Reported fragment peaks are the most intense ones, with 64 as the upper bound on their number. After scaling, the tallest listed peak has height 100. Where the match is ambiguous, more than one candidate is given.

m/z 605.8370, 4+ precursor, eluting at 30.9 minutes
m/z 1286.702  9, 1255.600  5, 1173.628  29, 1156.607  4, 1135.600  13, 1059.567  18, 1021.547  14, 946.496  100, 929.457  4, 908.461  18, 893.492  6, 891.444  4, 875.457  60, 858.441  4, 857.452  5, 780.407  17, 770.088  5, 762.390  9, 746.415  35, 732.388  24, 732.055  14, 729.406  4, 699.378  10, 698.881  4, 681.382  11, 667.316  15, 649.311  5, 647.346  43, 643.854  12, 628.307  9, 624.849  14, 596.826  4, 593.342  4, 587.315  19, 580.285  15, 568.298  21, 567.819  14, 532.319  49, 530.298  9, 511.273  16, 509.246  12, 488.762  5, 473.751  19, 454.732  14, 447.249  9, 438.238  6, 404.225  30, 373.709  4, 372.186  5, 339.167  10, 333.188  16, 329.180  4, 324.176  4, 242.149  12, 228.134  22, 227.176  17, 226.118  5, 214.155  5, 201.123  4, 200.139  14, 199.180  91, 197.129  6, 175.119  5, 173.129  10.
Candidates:
#1 IIGAKDHASIQINIAEVDKATGR | confident, 98%
Molecular formula: C104H178N32O34
Theoretical neutral mass: 2419.3183 Da
Mass error: +0.2 ppm
Share of listed intensity explained: 76%
Protein: Small ribosomal subunit protein eS21 (RS21, C0H8I5)
Measured neutral mass: 2419.319 Da
Assignments: internal SI-28 at 173.129 | y_1 at 175.119 | a_2 at 199.180 | internal AK at 200.139 | internal SI at 201.123 | internal IQ-28 at 214.155 | b_2 at 227.176 | internal IN at 228.134 | internal IQ at 242.149 | y_6^2+ at 324.176 | internal SIQ at 329.180 | y_3 at 333.188 | internal GAKD at 372.186 | y_7^2+ at 373.709 | y_4 at 404.225 | y_8^2+ at 438.238 | b_9^2+ at 447.249 | y_9^2+ at 473.751 | y_10^2+ at 530.298 | y_5 at 532.319 | b_11^2+ at 567.819 | y_11^2+ at 587.315 | y_12^2+ at 643.854 | y_6 at 647.346 | b_13^2+ at 681.382 | y_13-18^2+ at 698.881 | y_13-17^2+ at 699.378 | b_14-17^2+ at 729.406 | y_21^3+ at 732.055 | y_21^3+ isotope at 732.388 | y_7 at 746.415 | y_8-18 at 857.452 | y_8-17 at 858.441 | y_8 at 875.457 | b_9 at 893.492 | y_9-17 at 929.457 | y_9 at 946.496 | y_10 at 1059.567 | y_11-17 at 1156.607 | y_11 at 1173.628 | y_12 at 1286.702

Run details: The sample derives from Salmo salar. Skin mucus soluble protein (20 µg in PBS, pH 8 with ammonium bicarbonate) digested with trypsin overnight; nanoLC (Ultimate 3000) coupled to Q Exactive LC-MS/MS; MaxQuant label-free (MaxLFQ) quantification against salmon proteome. For digestion, trypsin was used. Acquisition details: instrument Q Exactive, fragmentation HCD.